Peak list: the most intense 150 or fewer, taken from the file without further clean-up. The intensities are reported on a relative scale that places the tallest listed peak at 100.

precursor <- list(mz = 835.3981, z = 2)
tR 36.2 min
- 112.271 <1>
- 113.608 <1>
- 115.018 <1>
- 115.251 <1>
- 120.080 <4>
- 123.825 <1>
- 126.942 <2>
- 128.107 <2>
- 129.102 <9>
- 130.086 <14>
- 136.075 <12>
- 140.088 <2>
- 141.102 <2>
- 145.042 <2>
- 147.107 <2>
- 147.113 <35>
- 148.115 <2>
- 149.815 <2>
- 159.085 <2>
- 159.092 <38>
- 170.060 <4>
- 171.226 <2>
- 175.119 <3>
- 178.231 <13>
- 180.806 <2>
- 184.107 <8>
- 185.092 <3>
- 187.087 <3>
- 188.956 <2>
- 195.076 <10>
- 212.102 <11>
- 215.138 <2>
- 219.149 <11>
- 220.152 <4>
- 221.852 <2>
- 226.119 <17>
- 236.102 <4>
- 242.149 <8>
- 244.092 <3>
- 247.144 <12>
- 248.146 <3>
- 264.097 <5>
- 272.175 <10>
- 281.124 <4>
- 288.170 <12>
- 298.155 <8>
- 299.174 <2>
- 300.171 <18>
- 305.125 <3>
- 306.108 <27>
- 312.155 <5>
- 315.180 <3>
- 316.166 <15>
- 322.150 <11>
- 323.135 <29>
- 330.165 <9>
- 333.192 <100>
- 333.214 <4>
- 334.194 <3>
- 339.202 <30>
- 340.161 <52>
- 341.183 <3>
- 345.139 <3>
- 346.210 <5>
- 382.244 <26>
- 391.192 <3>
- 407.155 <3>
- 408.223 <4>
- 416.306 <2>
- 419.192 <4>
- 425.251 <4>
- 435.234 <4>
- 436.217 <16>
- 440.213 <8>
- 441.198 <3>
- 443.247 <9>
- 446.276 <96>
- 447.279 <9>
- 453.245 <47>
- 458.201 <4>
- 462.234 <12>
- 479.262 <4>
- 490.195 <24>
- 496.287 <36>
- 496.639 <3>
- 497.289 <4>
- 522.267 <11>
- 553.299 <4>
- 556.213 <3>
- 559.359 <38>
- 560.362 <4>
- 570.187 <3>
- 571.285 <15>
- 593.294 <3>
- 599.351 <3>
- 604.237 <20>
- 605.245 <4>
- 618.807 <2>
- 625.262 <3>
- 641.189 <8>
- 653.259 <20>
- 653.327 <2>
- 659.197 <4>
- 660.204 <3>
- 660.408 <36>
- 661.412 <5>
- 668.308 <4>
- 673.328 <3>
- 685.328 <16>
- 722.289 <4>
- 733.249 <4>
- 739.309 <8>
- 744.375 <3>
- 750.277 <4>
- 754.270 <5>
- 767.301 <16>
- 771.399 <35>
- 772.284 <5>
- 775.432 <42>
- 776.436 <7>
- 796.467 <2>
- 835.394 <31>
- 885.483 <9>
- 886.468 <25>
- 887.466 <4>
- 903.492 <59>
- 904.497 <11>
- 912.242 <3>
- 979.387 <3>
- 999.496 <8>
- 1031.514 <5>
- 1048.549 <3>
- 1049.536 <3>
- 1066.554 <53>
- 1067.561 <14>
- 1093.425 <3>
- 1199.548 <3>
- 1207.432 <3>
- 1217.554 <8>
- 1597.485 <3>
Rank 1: NPQLC(+47.98)YQDTILWK, very likely
Mods: trioxidation on C5; Calculated monoisotopic mass: 1668.7818 Da; Mass error: -0.1 ppm; Intensity explained: 71%; Bond coverage: 11 of 12; Protein: Receptor tyrosine-protein kinase erbB-2 (ERBB2, P04626); Residues: 158-170; Protein's organism: Homo sapiens
Marked peaks:
129.102	y(1)-H2O
130.086	y(1)-NH3
136.075	immonium Y
147.113	y(1)
148.115	y(1) isotope
159.092	immonium W
184.107	a(2)
195.076	b(2)-NH3
212.102	b(2)
215.138	int(TI)
226.119	int(PQ)
242.149	int(QL)
244.092	int(QD)
272.175	int(LW-CO)
300.171	int(LW)
312.155	int(DTI-H2O)
315.180	y(2)-H2O
316.166	y(2)-NH3
322.150	b(3)-H2O
323.135	b(3)-NH3
330.165	int(DTI)
333.192	y(2)
334.194	y(2) isotope
339.202	int(PQL)
340.161	b(3)
345.139	int(QDT)
407.155	int(YQD)
425.251	a(4)
435.234	b(4)-H2O
436.217	b(4)-NH3
443.247	y(7)-H2O++
446.276	y(3)
447.279	y(3) isotope
453.245	b(4)
490.195	int(PQLC(+47.98))
559.359	y(4)
560.362	y(4) isotope
604.237	b(5)
605.245	b(5) isotope
653.259	int(PQLC(+47.98)Y)
660.408	y(5)
661.412	y(5) isotope
739.309	a(6)
750.277	b(6)-NH3
767.301	b(6)
775.432	y(6)
776.436	y(6) isotope
835.394	precursor++
885.483	y(7)-H2O
886.468	y(7)-NH3
887.466	y(7)-NH3 isotope
903.492	y(7)
904.497	y(7) isotope
1048.549	y(8)-H2O
1049.536	y(8)-NH3
1066.554	y(8)
1067.561	y(8) isotope
1093.425	b(9)-H2O
1199.548	y(9)-H2O
1217.554	y(9)

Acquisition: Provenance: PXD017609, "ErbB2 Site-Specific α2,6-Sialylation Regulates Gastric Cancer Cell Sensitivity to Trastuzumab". Source organism: Homo sapiens. Sample details: material: ErbB2 immunoprecipitate, gel band. The peptides result from digestion with trypsin. Recorded with HCD fragmentation (instrument: Orbitrap Fusion).